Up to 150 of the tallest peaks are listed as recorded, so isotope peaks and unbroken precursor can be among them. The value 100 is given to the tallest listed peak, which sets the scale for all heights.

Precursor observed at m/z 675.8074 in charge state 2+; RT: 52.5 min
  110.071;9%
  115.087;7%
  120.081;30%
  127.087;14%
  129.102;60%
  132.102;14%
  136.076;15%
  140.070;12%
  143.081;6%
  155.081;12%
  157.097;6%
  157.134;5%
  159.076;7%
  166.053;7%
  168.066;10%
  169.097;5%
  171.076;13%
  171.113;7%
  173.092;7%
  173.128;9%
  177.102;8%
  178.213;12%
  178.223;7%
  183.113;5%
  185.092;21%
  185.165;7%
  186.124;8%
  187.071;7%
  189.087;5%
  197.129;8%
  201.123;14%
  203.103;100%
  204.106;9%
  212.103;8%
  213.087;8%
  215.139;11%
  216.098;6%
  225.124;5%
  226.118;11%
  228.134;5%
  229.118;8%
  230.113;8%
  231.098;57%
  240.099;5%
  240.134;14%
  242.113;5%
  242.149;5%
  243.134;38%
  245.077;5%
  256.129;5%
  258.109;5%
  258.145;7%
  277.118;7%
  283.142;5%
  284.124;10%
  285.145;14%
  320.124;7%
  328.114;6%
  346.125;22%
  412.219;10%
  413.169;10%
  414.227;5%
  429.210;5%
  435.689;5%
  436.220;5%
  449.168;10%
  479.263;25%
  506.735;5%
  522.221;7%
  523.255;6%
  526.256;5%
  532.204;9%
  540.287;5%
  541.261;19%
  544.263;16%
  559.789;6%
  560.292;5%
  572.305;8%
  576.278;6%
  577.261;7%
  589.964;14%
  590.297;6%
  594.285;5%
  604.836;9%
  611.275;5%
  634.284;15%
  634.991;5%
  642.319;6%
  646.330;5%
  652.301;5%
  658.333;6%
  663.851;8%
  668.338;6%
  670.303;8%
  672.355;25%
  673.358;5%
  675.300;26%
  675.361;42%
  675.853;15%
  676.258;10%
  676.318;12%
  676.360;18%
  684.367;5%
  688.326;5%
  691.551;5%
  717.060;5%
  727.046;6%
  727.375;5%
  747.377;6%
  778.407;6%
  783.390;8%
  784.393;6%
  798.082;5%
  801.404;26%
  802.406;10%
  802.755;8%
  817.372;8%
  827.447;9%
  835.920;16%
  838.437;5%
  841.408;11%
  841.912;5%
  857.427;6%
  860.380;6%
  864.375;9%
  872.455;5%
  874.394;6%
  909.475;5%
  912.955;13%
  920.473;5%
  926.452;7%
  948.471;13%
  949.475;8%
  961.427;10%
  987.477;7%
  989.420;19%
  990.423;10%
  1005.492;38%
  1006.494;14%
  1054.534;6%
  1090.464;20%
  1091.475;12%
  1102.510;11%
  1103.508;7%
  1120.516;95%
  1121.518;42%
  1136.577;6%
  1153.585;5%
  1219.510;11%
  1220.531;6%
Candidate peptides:
1) TEDGFEKGPEEL | 99%
Elemental formula: C58H87N13O24
Calculated monoisotopic mass: 1349.5987 Da
Precursor error: +1.2 ppm
Intensity explained: 46%
Protein: Thiosulfate sulfurtransferase (TST, Q16762)
Species: Homo sapiens
Neutral mass: 1349.600 Da
What each peak is: 120.081 imm(F), 127.087 internal-GP-CO, 132.102 y(1), 155.081 internal-GP, 186.124 internal-KG, 203.103 a(2), 204.106 a(2) 13C, 213.087 b(2)-H2O, 231.098 b(2), 240.134 internal-EK-H2O, 243.134 y(2)-H2O, 245.077 internal-ED, 258.145 internal-EK, 277.118 internal-FE, 284.124 internal-GPE, 320.124 internal-DGF, 328.114 b(3)-H2O, 346.125 b(3), 412.219 internal-EKGP, 413.169 internal-GPEE, 449.168 internal-EDGF, 526.256 y(5)-H2O, 532.204 b(5)-H2O, 544.263 y(5), 672.355 y(6), 673.358 y(6) 13C, 783.390 y(7)-H2O, 784.393 y(7)-H2O 13C, 801.404 y(7), 802.406 y(7) 13C, 864.375 b(8), 948.471 y(8), 949.475 y(8) 13C, 961.427 b(9), 987.477 y(9)-H2O, 1005.492 y(9), 1006.494 y(9) 13C, 1090.464 b(10), 1091.475 b(10) 13C, 1102.510 y(10)-H2O, 1103.508 y(10)-H2O 13C, 1120.516 y(10), 1121.518 y(10) 13C, 1219.510 b(11)

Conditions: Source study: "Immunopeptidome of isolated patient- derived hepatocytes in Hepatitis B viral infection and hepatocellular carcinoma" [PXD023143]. The specimen is from Homo sapiens. Sample conditions: extract: HLA-I bound peptides (immunoprecipitation). Which protease was used? None; the peptides were measured undigested. Setup: Orbitrap Fusion Lumos, HCD.